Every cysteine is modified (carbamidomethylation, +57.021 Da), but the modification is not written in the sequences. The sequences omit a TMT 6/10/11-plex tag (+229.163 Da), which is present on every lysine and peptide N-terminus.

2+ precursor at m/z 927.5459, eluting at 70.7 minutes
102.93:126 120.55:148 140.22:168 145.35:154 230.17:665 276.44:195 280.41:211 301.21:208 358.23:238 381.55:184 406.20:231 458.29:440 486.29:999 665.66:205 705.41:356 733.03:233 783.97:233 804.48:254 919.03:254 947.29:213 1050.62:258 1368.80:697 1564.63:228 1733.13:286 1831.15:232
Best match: AGQPGPSLIVSQNK (fairly high, 90%)
Calculated monoisotopic mass: 1853.0776 Da | Mass error: -0.2 ppm | Intensity explained: 59% | Bonds covered: 5 of 13 | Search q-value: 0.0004 | Protein match: Solute carrier family 16 member 4 (SLC16A4, A0ABI7ZGA7) | Order not shown by the fragments: P4-I9, S11-K14
Peaks accounted for:
102.93 126 unassigned
120.55 148 unassigned
140.22 168 unassigned
145.35 154 unassigned
230.17 665 cleaved tag
276.44 195 unassigned
280.41 211 unassigned
301.21 208 b1
358.23 238 b2
381.55 184 unassigned
406.20 231 unassigned
458.29 440 a3
486.29 999 b3
665.66 205 unassigned
705.41 356 y4
733.03 233 unassigned
783.97 233 unassigned
804.48 254 y5
919.03 254 precursor-NH3^2+
947.29 213 unassigned
1050.62 258 b9
1368.80 697 y11
1564.63 228 unassigned
1733.13 286 unassigned
1831.15 232 unassigned

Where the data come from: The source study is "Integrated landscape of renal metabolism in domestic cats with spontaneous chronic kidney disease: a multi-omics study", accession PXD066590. In terms of species, the sample is from Felis catus. Conditions of this sample: material: kidney cortex. The proteins underwent trypsin digestion. Data acquired on Orbitrap Fusion Lumos.